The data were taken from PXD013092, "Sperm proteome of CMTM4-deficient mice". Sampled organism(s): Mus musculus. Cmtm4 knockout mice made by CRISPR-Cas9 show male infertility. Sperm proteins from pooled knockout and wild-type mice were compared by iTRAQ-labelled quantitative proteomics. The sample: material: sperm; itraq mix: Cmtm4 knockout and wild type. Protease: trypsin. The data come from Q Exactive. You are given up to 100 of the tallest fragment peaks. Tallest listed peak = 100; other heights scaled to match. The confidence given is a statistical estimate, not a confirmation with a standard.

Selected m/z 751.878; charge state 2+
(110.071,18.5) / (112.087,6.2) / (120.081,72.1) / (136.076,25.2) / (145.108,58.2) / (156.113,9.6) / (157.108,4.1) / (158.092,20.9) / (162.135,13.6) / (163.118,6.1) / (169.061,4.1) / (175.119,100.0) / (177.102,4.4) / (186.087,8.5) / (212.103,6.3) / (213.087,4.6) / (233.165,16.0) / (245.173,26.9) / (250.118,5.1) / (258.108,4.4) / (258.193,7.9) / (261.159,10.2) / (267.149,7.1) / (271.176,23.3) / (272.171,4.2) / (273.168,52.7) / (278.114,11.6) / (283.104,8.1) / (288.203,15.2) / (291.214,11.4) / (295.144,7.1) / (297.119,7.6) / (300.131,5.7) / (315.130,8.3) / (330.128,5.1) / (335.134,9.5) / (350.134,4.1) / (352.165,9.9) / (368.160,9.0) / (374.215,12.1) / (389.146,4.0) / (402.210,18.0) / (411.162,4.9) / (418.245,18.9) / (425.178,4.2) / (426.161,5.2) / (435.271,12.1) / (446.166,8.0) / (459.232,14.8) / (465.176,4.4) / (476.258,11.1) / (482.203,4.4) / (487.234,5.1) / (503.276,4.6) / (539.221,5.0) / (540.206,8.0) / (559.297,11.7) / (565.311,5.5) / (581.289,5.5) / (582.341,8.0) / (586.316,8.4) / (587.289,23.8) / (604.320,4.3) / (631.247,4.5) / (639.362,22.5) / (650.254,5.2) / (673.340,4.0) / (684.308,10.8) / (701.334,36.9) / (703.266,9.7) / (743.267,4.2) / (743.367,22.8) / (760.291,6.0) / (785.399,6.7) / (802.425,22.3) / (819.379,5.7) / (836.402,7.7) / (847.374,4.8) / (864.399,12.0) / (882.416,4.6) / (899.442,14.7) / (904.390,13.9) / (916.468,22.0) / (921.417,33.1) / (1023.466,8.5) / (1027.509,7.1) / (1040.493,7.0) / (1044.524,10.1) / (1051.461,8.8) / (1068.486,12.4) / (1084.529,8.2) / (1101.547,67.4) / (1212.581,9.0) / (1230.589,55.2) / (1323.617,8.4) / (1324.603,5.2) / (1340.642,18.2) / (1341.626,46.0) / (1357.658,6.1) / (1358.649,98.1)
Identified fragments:
y(1)	175.119
y(2)	288.203
y(3)	435.271
y(4)	582.341
y(5)	639.362
y(6)	802.425
y(7)	916.468
y(8)	1044.524
y(9)	1101.547
y(10)	1230.589
b(1)	273.168
b(2)	402.210
b(3)	459.232
b(4)	587.289
b(5)	701.334
b(6)	864.399
b(7)	921.417
b(8)	1068.486
y(1)-H2O	157.108
y(1)-NH3	158.092
y(2)-NH3	271.176
y(3)-NH3	418.245
y(4)-NH3	565.311
y(6)-NH3	785.399
y(7)-NH3	899.442
y(8)-NH3	1027.509
y(9)-NH3	1084.529
y(10)-H2O	1212.581
b(5)-NH3	684.308
b(6)-NH3	847.374
b(7)-NH3	904.390
b(8)-NH3	1051.461
a(1)	245.173
a(2)	374.215
a(4)	559.297
a(5)	673.340
a(6)	836.402
a(8)	1040.493
precursor-NH3++	743.367
int(GQ)	186.087
int(FL-CO)	233.165
int(NY-CO)	250.118
int(FL)	261.159
int(FF-CO)	267.149
int(NY)	278.114
int(FF)	295.144
int(EGQ-H2O)	297.119
int(GQN)	300.131
int(EGQ)	315.130
int(NYG)	335.134
int(GFF)	352.165
int(YGF)	368.160
int(NYGF)	482.203
Imm-R-NH3	112.087
Imm-F	120.081
Imm-Y	136.076
cleaved tag	145.108
ID: [+144.1021]-QEGQNYGFFLR (0.99)
Modified residues: an iTRAQ 4-plex tag on the N-terminus
Share of listed intensity explained: 72%
Bond coverage: 10 of 10
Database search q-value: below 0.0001
Species: Mus musculus
Stretches of unproven order: none